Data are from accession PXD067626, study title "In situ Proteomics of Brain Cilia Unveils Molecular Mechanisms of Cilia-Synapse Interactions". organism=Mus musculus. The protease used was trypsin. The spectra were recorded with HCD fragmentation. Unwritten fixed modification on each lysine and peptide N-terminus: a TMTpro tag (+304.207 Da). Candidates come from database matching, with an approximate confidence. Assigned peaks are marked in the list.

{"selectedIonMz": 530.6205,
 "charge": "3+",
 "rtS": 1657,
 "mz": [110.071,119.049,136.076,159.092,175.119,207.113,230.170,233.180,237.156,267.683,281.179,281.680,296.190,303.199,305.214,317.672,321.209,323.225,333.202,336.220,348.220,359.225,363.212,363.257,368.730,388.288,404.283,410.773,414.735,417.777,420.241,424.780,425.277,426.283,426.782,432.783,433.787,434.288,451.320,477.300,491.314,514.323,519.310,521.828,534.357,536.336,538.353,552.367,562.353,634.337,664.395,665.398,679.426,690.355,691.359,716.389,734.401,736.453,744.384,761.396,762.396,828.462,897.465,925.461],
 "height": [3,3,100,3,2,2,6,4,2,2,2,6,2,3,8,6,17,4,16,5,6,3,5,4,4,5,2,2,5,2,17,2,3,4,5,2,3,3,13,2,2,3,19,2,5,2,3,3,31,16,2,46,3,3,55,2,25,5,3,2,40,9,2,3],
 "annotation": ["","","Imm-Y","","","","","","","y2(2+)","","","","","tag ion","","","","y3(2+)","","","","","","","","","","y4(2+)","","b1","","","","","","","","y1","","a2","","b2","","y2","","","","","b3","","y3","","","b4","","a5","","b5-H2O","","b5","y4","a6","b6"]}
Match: DVDGAYMT(-h2o)K (85%)
Mods: dehydration on T8; Molecular formula: C58[13C]14H114N12[15N]4O21S; Mass error: -1.2 ppm; Explained intensity: 67%; Bond coverage: 8 of 8; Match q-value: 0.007; Order not shown by the fragments: none